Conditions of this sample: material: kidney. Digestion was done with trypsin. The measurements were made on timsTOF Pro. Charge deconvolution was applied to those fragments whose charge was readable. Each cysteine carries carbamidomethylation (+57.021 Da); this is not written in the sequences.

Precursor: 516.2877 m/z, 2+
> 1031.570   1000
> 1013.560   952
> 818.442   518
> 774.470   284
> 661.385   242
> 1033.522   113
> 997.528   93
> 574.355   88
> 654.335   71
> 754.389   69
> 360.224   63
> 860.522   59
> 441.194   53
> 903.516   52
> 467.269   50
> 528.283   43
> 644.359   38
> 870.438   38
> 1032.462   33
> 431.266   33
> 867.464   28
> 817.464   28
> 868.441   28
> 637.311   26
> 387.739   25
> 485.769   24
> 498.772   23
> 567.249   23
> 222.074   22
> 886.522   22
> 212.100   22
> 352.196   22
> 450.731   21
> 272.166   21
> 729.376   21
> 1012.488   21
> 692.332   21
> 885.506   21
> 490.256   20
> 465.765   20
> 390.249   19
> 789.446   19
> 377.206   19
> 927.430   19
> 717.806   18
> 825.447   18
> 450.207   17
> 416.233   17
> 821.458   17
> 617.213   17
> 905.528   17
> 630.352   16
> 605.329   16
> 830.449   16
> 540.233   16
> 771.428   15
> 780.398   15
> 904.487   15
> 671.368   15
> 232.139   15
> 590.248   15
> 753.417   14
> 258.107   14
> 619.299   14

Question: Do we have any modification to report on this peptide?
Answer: Yes. Modification(s): hydroxyisobutyrylation on K5.

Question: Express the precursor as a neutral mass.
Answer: Neutral mass: 1030.561 Da; formula: (m/z − 1.00728) × 2.

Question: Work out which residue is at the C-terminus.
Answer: Lysine (K).

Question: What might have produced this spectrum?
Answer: QELSK(hib)VNK - high, 90%

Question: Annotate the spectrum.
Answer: 258.107: b2, 360.224: y3, 377.206: b6-H2O 2+, 387.739: y6 2+, 441.194: b4-NH3, 574.355: y4, 644.359: y5-NH3, 654.335: b5-H2O, 661.385: y5, 753.417: b6-H2O, 754.389: b6-NH3, 771.428: b6, 774.470: y6, 867.464: b7-H2O, 868.441: b7-NH3, 885.506: y7-H2O, 903.516: y7, 1031.570: precursor

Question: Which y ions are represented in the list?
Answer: y3, y4, y5, y6 and y7.